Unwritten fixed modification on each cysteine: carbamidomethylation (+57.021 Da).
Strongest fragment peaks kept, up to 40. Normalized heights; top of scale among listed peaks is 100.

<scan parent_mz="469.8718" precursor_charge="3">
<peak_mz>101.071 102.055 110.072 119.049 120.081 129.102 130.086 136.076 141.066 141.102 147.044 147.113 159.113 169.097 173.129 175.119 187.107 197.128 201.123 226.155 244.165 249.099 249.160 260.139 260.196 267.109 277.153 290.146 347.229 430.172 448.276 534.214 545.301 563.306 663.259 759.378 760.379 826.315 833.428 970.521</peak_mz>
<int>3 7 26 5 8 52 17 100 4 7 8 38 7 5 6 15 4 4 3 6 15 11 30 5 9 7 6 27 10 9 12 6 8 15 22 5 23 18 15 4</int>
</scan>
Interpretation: YEHANDDDTSLK
Chance of being right: 99%
Molecular formula: C58H86N16O25; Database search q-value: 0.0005; Organism: Mus musculus; Measured neutral mass: 1406.594 Da; Residues the ladder does not order: Y1-H3, A4-D7
Annotated peaks: 136.08 imm(Y), 129.10 y1-H2O, 147.11 y1, 110.07 imm(H), 130.09 y1-NH3, 563.31 y5, 448.28 y4, 249.10 int(EH-H2O), 347.23 y3, 260.20 y2, 430.17 b3, 102.06 imm(E), 267.11 int(EH), 173.13 int(SL-CO), 201.12 int(SL)

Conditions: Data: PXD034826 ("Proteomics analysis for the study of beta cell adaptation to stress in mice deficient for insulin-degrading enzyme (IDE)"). The sample comes from Mus musculus. The sample: strain: NOD; material: pancreatic islets. The digest was prepared with trypsin. Instrument of acquisition: timsTOF. Fragment peaks have been charge-reduced to 1+ wherever their charge could be determined.